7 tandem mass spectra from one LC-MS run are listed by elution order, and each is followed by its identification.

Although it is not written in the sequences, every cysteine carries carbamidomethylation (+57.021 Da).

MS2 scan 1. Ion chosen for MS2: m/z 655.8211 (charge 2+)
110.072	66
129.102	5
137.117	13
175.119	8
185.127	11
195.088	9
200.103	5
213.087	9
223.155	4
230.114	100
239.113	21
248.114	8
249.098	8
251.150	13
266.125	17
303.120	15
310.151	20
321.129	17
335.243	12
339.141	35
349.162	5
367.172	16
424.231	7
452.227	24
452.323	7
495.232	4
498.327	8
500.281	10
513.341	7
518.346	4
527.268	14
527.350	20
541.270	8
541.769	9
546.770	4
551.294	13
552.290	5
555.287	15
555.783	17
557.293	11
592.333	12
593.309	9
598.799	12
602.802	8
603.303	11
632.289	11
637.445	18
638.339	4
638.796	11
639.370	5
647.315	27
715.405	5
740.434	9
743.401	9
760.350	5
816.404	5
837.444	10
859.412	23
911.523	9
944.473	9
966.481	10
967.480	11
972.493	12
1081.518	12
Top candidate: NSHLVQHQHPN
Confidence in the match: near certain, 99%
Peak labels:
110.072	66	immonium H
129.102	5	unassigned
137.117	13	unassigned
175.119	8	unassigned
185.127	11	unassigned
195.088	9	unassigned
200.103	5	unassigned
213.087	9	y2-NH3
223.155	4	int. HL-CO
230.114	100	y2
239.113	21	unassigned
248.114	8	unassigned
249.098	8	unassigned
251.150	13	int. HL
266.125	17	int. QH
303.120	15	unassigned
310.151	20	unassigned
321.129	17	b3-H2O
335.243	12	unassigned
339.141	35	b3
349.162	5	y3-H2O
367.172	16	y3
424.231	7	a4
452.227	24	b4
452.323	7	unassigned
495.232	4	y4
498.327	8	unassigned
500.281	10	unassigned
513.341	7	unassigned
518.346	4	unassigned
527.268	14	unassigned
527.350	20	unassigned
541.270	8	b9²⁺
541.769	9	b9²⁺ iso1
546.770	4	y9-NH3²⁺
551.294	13	b5
552.290	5	unassigned
555.287	15	y9²⁺
555.783	17	unassigned
557.293	11	unassigned
592.333	12	unassigned
593.309	9	unassigned
598.799	12	y10²⁺
602.802	8	unassigned
603.303	11	unassigned
632.289	11	y5
637.445	18	unassigned
638.339	4	unassigned
638.796	11	unassigned
639.370	5	unassigned
647.315	27	precursor-NH3²⁺
715.405	5	unassigned
740.434	9	unassigned
743.401	9	unassigned
760.350	5	y6
816.404	5	b7
837.444	10	unassigned
859.412	23	y7
911.523	9	unassigned
944.473	9	b8
966.481	10	unassigned
967.480	11	unassigned
972.493	12	y8
1081.518	12	b9

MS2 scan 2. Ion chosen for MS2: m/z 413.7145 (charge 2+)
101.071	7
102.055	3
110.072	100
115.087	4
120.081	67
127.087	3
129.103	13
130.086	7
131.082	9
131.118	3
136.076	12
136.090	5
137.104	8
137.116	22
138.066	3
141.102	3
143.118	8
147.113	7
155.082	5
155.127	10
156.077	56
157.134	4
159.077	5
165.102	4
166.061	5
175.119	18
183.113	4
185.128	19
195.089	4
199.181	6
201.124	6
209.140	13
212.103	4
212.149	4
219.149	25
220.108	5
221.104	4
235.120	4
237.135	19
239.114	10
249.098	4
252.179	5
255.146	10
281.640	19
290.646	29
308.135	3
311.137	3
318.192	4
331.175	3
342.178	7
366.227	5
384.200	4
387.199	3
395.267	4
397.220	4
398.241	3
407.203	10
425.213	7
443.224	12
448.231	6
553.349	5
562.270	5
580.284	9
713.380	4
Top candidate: FVHTSVH
Confidence in the match: very likely, 95%
Peak labels:
101.071	7	unassigned
102.055	3	unassigned
110.072	100	immonium H
115.087	4	unassigned
120.081	67	immonium F
127.087	3	unassigned
129.103	13	unassigned
130.086	7	unassigned
131.082	9	unassigned
131.118	3	unassigned
136.076	12	unassigned
136.090	5	unassigned
137.104	8	unassigned
137.116	22	unassigned
138.066	3	y1-H2O
141.102	3	unassigned
143.118	8	unassigned
147.113	7	unassigned
155.082	5	unassigned
155.127	10	unassigned
156.077	56	y1
157.134	4	unassigned
159.077	5	unassigned
165.102	4	unassigned
166.061	5	unassigned
175.119	18	unassigned
183.113	4	unassigned
185.128	19	unassigned
195.089	4	unassigned
199.181	6	unassigned
201.124	6	unassigned
209.140	13	unassigned
212.103	4	unassigned
212.149	4	unassigned
219.149	25	a2
220.108	5	unassigned
221.104	4	int. HT-H2O
235.120	4	unassigned
237.135	19	y2-H2O
239.114	10	int. HT
249.098	4	unassigned
252.179	5	unassigned
255.146	10	y2
281.640	19	y5-H2O²⁺
290.646	29	y5²⁺
308.135	3	unassigned
311.137	3	unassigned
318.192	4	unassigned
331.175	3	y6-H2O²⁺
342.178	7	y3
366.227	5	unassigned
384.200	4	b3
387.199	3	unassigned
395.267	4	unassigned
397.220	4	unassigned
398.241	3	unassigned
407.203	10	unassigned
425.213	7	y4-H2O
443.224	12	y4
448.231	6	unassigned
553.349	5	unassigned
562.270	5	y5-H2O
580.284	9	y5
713.380	4	unassigned

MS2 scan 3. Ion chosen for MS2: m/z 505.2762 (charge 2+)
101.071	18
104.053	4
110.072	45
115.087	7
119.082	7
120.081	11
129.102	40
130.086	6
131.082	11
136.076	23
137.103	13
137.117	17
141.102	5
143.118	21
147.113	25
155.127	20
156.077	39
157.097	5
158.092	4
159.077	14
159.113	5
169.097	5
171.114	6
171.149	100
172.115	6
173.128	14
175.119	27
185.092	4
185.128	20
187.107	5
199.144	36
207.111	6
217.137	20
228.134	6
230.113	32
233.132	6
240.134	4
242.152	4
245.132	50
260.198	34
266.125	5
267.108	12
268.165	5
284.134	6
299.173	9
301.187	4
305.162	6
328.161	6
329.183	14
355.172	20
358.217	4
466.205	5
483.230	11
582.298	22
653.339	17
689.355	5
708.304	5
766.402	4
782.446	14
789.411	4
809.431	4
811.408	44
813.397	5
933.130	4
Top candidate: VVSAAVQAQH
Confidence in the match: near certain, 99%
Peak labels:
101.071	18	immonium Q
104.053	4	unassigned
110.072	45	immonium H
115.087	7	unassigned
119.082	7	unassigned
120.081	11	unassigned
129.102	40	unassigned
130.086	6	unassigned
131.082	11	unassigned
136.076	23	unassigned
137.103	13	unassigned
137.117	17	unassigned
141.102	5	unassigned
143.118	21	unassigned
147.113	25	unassigned
155.127	20	unassigned
156.077	39	y1
157.097	5	unassigned
158.092	4	unassigned
159.077	14	unassigned
159.113	5	unassigned
169.097	5	unassigned
171.114	6	unassigned
171.149	100	a2
172.115	6	unassigned
173.128	14	unassigned
175.119	27	unassigned
185.092	4	unassigned
185.128	20	unassigned
187.107	5	unassigned
199.144	36	b2
207.111	6	unassigned
217.137	20	unassigned
228.134	6	unassigned
230.113	32	int. SAA
233.132	6	unassigned
240.134	4	unassigned
242.152	4	unassigned
245.132	50	unassigned
260.198	34	unassigned
266.125	5	y2-H2O
267.108	12	y2-NH3
268.165	5	b3-H2O
284.134	6	y2
299.173	9	int. AVQ
301.187	4	unassigned
305.162	6	unassigned
328.161	6	int. QAQ
329.183	14	int. VSAA
355.172	20	y3
358.217	4	unassigned
466.205	5	y4-NH3
483.230	11	y4
582.298	22	y5
653.339	17	y6
689.355	5	unassigned
708.304	5	unassigned
766.402	4	unassigned
782.446	14	unassigned
789.411	4	unassigned
809.431	4	unassigned
811.408	44	y8
813.397	5	unassigned
933.130	4	unassigned

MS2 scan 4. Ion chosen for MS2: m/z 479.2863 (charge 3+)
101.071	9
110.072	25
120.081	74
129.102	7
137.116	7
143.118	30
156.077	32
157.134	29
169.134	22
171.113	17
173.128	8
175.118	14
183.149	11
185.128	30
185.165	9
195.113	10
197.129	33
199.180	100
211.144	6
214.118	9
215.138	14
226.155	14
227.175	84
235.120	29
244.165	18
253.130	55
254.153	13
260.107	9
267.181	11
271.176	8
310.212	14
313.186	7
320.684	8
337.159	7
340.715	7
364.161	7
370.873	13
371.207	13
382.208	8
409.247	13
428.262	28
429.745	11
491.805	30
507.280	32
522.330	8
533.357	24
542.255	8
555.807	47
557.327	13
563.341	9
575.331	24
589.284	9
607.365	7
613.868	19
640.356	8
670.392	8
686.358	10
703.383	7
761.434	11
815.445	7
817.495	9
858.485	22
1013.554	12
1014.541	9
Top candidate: LLVPPTLLHAQPH
Confidence in the match: near certain, 99%
Peak labels:
101.071	9	immonium Q
110.072	25	immonium H
120.081	74	unassigned
129.102	7	unassigned
137.116	7	unassigned
143.118	30	unassigned
156.077	32	y1
157.134	29	unassigned
169.134	22	unassigned
171.113	17	unassigned
173.128	8	unassigned
175.118	14	unassigned
183.149	11	unassigned
185.128	30	unassigned
185.165	9	unassigned
195.113	10	unassigned
197.129	33	unassigned
199.180	100	a2
211.144	6	unassigned
214.118	9	unassigned
215.138	14	unassigned
226.155	14	unassigned
227.175	84	b2
235.120	29	y2-H2O
244.165	18	unassigned
253.130	55	y2
254.153	13	unassigned
260.107	9	unassigned
267.181	11	unassigned
271.176	8	unassigned
310.212	14	int. LVP
313.186	7	unassigned
320.684	8	unassigned
337.159	7	int. HAQ
340.715	7	unassigned
364.161	7	y3-NH3
370.873	13	y10³⁺
371.207	13	y10³⁺ iso1
382.208	8	unassigned
409.247	13	int. PPTL
428.262	28	unassigned
429.745	11	unassigned
491.805	30	unassigned
507.280	32	y9²⁺
522.330	8	int. PPTLL
533.357	24	unassigned
542.255	8	unassigned
555.807	47	y10²⁺
557.327	13	unassigned
563.341	9	unassigned
575.331	24	unassigned
589.284	9	y5
607.365	7	unassigned
613.868	19	unassigned
640.356	8	unassigned
670.392	8	unassigned
686.358	10	unassigned
703.383	7	unassigned
761.434	11	unassigned
815.445	7	y7
817.495	9	unassigned
858.485	22	unassigned
1013.554	12	y9
1014.541	9	unassigned

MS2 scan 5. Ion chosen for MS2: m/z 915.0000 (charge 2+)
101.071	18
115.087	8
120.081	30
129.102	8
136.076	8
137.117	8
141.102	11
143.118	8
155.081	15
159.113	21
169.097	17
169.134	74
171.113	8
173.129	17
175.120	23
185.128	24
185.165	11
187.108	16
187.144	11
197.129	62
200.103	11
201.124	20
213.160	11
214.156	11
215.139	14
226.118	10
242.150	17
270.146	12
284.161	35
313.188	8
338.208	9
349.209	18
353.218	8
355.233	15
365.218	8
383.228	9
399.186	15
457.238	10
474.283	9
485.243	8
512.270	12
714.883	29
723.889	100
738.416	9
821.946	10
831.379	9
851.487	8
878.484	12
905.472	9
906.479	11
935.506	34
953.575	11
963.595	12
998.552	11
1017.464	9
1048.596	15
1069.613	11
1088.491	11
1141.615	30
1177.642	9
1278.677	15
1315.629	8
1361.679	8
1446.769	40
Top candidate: SVPVPATELGSTELVTTK
Confidence in the match: near certain, 99%
Peak labels:
101.071	18	unassigned
115.087	8	unassigned
120.081	30	unassigned
129.102	8	y1-H2O
136.076	8	unassigned
137.117	8	unassigned
141.102	11	unassigned
143.118	8	unassigned
155.081	15	unassigned
159.113	21	a2
169.097	17	b2-H2O
169.134	74	unassigned
171.113	8	unassigned
173.129	17	unassigned
175.120	23	unassigned
185.128	24	unassigned
185.165	11	unassigned
187.108	16	b2
187.144	11	unassigned
197.129	62	unassigned
200.103	11	unassigned
201.124	20	unassigned
213.160	11	unassigned
214.156	11	unassigned
215.139	14	unassigned
226.118	10	unassigned
242.150	17	unassigned
270.146	12	int. PAT
284.161	35	b3
313.188	8	unassigned
338.208	9	unassigned
349.209	18	y3
353.218	8	unassigned
355.233	15	a4
365.218	8	b4-H2O
383.228	9	b4
399.186	15	int. PATE
457.238	10	unassigned
474.283	9	unassigned
485.243	8	unassigned
512.270	12	int. PATEL
714.883	29	y14-H2O²⁺
723.889	100	y14²⁺
738.416	9	unassigned
821.946	10	y16²⁺
831.379	9	unassigned
851.487	8	unassigned
878.484	12	y8
905.472	9	unassigned
906.479	11	precursor-NH3²⁺
935.506	34	y9
953.575	11	unassigned
963.595	12	unassigned
998.552	11	unassigned
1017.464	9	unassigned
1048.596	15	y10
1069.613	11	unassigned
1088.491	11	unassigned
1141.615	30	unassigned
1177.642	9	y11
1278.677	15	y12
1315.629	8	unassigned
1361.679	8	unassigned
1446.769	40	y14

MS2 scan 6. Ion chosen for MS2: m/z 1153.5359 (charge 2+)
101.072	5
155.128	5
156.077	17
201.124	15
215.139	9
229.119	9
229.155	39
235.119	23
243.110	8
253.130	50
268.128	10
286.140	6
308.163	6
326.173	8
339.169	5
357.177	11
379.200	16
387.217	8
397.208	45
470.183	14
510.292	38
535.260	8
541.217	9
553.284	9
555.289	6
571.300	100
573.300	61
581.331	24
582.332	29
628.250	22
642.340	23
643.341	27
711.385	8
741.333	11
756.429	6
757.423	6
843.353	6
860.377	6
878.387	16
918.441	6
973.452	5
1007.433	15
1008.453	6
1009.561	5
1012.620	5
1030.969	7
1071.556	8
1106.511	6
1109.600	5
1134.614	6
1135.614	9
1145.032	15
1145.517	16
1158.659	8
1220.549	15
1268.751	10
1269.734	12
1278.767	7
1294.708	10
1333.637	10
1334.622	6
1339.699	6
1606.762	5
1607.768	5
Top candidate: DIQNTQCLLNVEHLSAGCPH
Confidence in the match: near certain, 99%
Peak labels:
101.072	5	immonium Q
155.128	5	unassigned
156.077	17	y1
201.124	15	a2
215.139	9	unassigned
229.119	9	b2
229.155	39	unassigned
235.119	23	y2-H2O
243.110	8	unassigned
253.130	50	y2
268.128	10	unassigned
286.140	6	unassigned
308.163	6	unassigned
326.173	8	unassigned
339.169	5	b3-H2O
357.177	11	b3
379.200	16	unassigned
387.217	8	unassigned
397.208	45	unassigned
470.183	14	y4
510.292	38	unassigned
535.260	8	unassigned
541.217	9	y5
553.284	9	unassigned
555.289	6	unassigned
571.300	100	unassigned
573.300	61	unassigned
581.331	24	unassigned
582.332	29	unassigned
628.250	22	y6
642.340	23	unassigned
643.341	27	unassigned
711.385	8	unassigned
741.333	11	y7
756.429	6	unassigned
757.423	6	unassigned
843.353	6	unassigned
860.377	6	y8-H2O
878.387	16	y8
918.441	6	y16²⁺
973.452	5	b8
1007.433	15	y9
1008.453	6	unassigned
1009.561	5	unassigned
1012.620	5	unassigned
1030.969	7	y18-NH3²⁺
1071.556	8	unassigned
1106.511	6	y10
1109.600	5	unassigned
1134.614	6	unassigned
1135.614	9	unassigned
1145.032	15	precursor-NH3²⁺
1145.517	16	unassigned
1158.659	8	unassigned
1220.549	15	y11
1268.751	10	unassigned
1269.734	12	unassigned
1278.767	7	unassigned
1294.708	10	unassigned
1333.637	10	y12
1334.622	6	unassigned
1339.699	6	unassigned
1606.762	5	y14
1607.768	5	y14 iso1

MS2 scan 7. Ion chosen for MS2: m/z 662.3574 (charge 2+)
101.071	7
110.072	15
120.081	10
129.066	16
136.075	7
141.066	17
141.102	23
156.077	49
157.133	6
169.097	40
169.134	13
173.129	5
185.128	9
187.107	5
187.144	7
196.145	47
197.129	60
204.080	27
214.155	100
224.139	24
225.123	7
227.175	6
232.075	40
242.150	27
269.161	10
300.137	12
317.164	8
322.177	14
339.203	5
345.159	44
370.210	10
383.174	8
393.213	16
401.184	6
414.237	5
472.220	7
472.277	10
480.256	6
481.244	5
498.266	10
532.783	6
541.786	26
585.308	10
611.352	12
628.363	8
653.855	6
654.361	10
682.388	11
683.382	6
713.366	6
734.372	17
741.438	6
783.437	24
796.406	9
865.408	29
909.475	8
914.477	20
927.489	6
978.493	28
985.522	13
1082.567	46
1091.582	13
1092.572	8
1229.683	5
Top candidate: QLPAMTALQTLH
Confidence in the match: near certain, 99%
Peak labels:
101.071	7	a1
110.072	15	immonium H
120.081	10	unassigned
129.066	16	unassigned
136.075	7	unassigned
141.066	17	unassigned
141.102	23	int. PA-CO
156.077	49	y1
157.133	6	int. AL-CO
169.097	40	int. PA
169.134	13	unassigned
173.129	5	unassigned
185.128	9	int. AL
187.107	5	unassigned
187.144	7	unassigned
196.145	47	unassigned
197.129	60	unassigned
204.080	27	unassigned
214.155	100	a2
224.139	24	b2-H2O
225.123	7	b2-NH3
227.175	6	unassigned
232.075	40	unassigned
242.150	27	b2
269.161	10	y2
300.137	12	int. PAM
317.164	8	unassigned
322.177	14	b3-NH3
339.203	5	b3
345.159	44	unassigned
370.210	10	y3
383.174	8	unassigned
393.213	16	b4-NH3
401.184	6	int. PAMT
414.237	5	int. TALQ
472.220	7	int. PAMTA
472.277	10	unassigned
480.256	6	y4-H2O
481.244	5	y4-NH3
498.266	10	y4
532.783	6	y10-H2O²⁺
541.786	26	y10²⁺
585.308	10	int. PAMTAL
611.352	12	y5
628.363	8	unassigned
653.855	6	unassigned
654.361	10	unassigned
682.388	11	y6
683.382	6	unassigned
713.366	6	b7
734.372	17	unassigned
741.438	6	unassigned
783.437	24	y7
796.406	9	unassigned
865.408	29	unassigned
909.475	8	unassigned
914.477	20	y8
927.489	6	unassigned
978.493	28	unassigned
985.522	13	y9
1082.567	46	y10
1091.582	13	unassigned
1092.572	8	unassigned
1229.683	5	unassigned

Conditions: Species: Homo sapiens. Sample conditions: material: formalin-fixed paraffin-embedded tumor tissue; clinical group: diffuse large B-cell lymphoma; mixed: patient tumor and super-SILAC cell line standard; extract: tryptic peptides, strong anion exchange fractionation. Fragmentation was done with HCD.